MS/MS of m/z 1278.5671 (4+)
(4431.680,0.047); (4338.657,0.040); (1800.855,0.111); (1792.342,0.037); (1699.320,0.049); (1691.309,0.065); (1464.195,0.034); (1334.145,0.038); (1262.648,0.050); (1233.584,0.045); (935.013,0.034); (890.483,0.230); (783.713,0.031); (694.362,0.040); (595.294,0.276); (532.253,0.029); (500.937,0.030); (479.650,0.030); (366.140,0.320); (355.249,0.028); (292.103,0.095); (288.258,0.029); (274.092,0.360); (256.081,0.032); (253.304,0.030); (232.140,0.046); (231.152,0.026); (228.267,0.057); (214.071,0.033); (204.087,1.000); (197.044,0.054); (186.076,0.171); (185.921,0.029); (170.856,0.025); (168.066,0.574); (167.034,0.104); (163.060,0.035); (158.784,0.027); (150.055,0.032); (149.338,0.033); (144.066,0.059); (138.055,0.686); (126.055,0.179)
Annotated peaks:
HexNAc fragment oxonium 138.055
HexNAc fragment oxonium 144.066
HexNAc-2H2O oxonium 168.066
HexNAc-H2O oxonium 186.076
HexNAc oxonium 204.087
y2 232.140
HexHexNAc oxonium 366.140
y5 595.294
y6 694.362
y8 890.483
y23++ 1233.584
y12 1262.648
y27++ 1464.195
Y0++ 1699.320
Y1++ 1800.855
Possible sequences:
1. SLGNVNFTVSAEAVESQELC(+57.02)GSEVPVVPEHGR, glycosylated (about 1712 Da of glycan, composition uncertain), taking the precursor as the M+2 isotope peak	fairly high

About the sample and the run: The protease here was trypsin. MS used: Q Exactive.